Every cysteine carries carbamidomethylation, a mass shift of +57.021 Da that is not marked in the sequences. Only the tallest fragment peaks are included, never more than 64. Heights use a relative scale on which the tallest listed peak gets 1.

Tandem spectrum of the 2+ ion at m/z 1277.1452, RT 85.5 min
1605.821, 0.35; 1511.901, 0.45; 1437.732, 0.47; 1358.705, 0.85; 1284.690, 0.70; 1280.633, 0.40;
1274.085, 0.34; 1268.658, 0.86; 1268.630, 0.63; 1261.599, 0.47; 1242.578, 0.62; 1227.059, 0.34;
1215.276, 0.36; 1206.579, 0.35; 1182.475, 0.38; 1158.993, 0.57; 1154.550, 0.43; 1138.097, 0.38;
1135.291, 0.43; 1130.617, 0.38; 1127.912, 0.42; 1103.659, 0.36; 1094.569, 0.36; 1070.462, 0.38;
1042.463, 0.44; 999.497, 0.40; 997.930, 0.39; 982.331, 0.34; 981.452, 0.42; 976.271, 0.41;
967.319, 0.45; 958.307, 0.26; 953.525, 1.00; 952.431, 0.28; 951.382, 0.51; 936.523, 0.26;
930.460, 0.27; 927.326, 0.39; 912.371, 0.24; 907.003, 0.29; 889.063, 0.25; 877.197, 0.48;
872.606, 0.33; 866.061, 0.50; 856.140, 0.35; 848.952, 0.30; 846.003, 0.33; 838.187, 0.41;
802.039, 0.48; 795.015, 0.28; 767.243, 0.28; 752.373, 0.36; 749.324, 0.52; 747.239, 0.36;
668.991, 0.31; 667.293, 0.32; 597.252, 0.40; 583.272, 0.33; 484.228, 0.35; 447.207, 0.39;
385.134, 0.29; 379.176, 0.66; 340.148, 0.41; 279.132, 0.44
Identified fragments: y2 at 279.132 | y6 at 667.293 | y9 at 981.452 | y13 at 1437.732 | b8 at 953.525 | b11 at 1358.705 | precursor-NH3(2+) at 1268.630
Peptide: VVQAQQLWYEILTSQVETGTPY
Probability correct: 65%
Neutral mass: 2552.276 Da

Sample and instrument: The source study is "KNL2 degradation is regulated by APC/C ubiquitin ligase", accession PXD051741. Origin (species): Arabidopsis thaliana. Recorded for this sample: extract: IgG bead affinity purification, in-gel tryptic digest. The protein sample was treated with trypsin for digestion. Recorded on maXis.